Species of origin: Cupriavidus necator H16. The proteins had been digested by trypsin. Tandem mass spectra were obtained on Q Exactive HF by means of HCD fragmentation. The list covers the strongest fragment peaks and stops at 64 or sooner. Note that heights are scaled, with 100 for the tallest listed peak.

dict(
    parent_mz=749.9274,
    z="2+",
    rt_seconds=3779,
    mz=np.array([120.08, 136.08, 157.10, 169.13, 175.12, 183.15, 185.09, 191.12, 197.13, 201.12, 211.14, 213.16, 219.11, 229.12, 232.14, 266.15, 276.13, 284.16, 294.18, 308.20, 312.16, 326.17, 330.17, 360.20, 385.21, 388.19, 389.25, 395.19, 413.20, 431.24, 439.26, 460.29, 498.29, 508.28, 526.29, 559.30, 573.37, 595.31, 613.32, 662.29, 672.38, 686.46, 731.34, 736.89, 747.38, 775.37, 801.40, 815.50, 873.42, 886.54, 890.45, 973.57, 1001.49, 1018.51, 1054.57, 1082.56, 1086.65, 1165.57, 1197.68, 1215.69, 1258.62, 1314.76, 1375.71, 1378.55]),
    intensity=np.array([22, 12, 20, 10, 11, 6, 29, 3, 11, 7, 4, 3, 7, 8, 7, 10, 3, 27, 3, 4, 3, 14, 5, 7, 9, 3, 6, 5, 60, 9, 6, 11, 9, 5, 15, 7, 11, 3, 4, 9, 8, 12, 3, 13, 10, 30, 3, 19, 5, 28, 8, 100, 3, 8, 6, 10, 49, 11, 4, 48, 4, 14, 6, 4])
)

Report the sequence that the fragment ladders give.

The neutral mass is 1497.840 Da for the 2+ precursor at m/z 749.9274.

We read the y series from the C-terminus, starting from water plus a proton (19.018):
y1 175.12: +156.10 = R
y3 389.25: +214.13 = a gap that may be L/I + T (this step gives no order)
y4 460.29: +71.04 = A
y5 573.37: +113.08 = L/I
y6 686.46: +113.09 = L/I
y7 815.50: +129.04 = E
y8 886.54: +71.04 = A
y9 973.57: +87.03 = S
y10 1086.65: +113.08 = L/I
y11 1215.69: +129.04 = E
y12 1314.76: +99.07 = V
From the last y ion up to MH+: 184.09 = a gap that may be P + S (this step gives no order)

Stepping through the b ions from the N-terminus, beginning from a proton (1.007):
b2 185.09: +184.08 = a gap that may be P + S (this step gives no order)
b3 284.16: +99.07 = V
b4 413.20: +129.04 = E
b5 526.29: +113.09 = L/I
b6 613.32: +87.03 = S

These singly charged ions give only part of the sequence: [184.08]VELSAELLA[214.13]R. L is written for L/I.

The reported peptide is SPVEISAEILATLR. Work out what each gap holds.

- SP: calculated 184.085, observed 184.08
- TL: calculated 214.132, observed 214.13
Whole peptide: calculated 1497.840 Da, measured 1497.840.

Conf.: 99%
Ion assignments:
175.12 y1
389.25 y3
460.29 y4
573.37 y5
686.46 y6
815.50 y7
886.54 y8
973.57 y9
1086.65 y10
1215.69 y11
1314.76 y12
185.09 b2
284.16 b3
413.20 b4
526.29 b5
613.32 b6
1197.68 y11-H2O
266.15 b3-H2O
395.19 b4-H2O
508.28 b5-H2O
595.31 b6-H2O
157.10 a2
385.21 a4
498.29 a5
169.13 int(PV-CO)
197.13 int(PV)
201.12 int(IS)
229.12 int(VE)
312.16 int(EIS-H2O)
326.17 int(PVE)
330.17 int(EIS)
439.26 int(PVEI)